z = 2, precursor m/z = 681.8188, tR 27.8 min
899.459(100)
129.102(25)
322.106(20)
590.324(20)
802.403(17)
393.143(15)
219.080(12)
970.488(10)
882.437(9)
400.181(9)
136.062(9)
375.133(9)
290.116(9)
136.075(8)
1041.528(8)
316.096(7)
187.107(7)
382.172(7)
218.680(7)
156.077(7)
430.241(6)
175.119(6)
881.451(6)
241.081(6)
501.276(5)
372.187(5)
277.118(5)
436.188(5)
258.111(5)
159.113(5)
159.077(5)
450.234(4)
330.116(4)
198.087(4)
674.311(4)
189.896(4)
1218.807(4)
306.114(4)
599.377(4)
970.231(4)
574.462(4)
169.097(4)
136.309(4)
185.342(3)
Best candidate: SSM[+15.9949]AAPPDNLRTS (90%)
Modifications: oxidation on M3; Elemental formula: C54H91N17O22S; Error: -1.1 ppm; Matched intensity: 60%; Cleavages seen: 5 of 12; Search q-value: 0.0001; Specificity: one end was not made by the enzyme; Residues whose order the peaks leave open: S1-M3, P7-D8, N9-S13
Ion assignments: int(AP) = 169.097, int(M[+15.9949]A) = 219.080, int(M[+15.9949]AA) = 290.116, int(SM[+15.9949]A) = 306.114, b3 = 322.106, b4-18 = 375.133, b4 = 393.143, b5-64 = 400.181, y8(2+) = 450.234, y5 = 590.324, y7 = 802.403, y8-18 = 881.451, y8-17 = 882.437, y8 = 899.459, y9 = 970.488, y10 = 1041.528

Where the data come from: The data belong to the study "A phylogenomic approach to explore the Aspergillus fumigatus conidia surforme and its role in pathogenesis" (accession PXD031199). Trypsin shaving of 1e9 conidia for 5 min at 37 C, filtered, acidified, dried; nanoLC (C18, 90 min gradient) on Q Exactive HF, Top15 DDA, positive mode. Sample details: material: conidial surface peptides (trypsin shaving); medium: potato dextrose agar. Proteolytic enzyme: trypsin. Instrument | Q Exactive HF.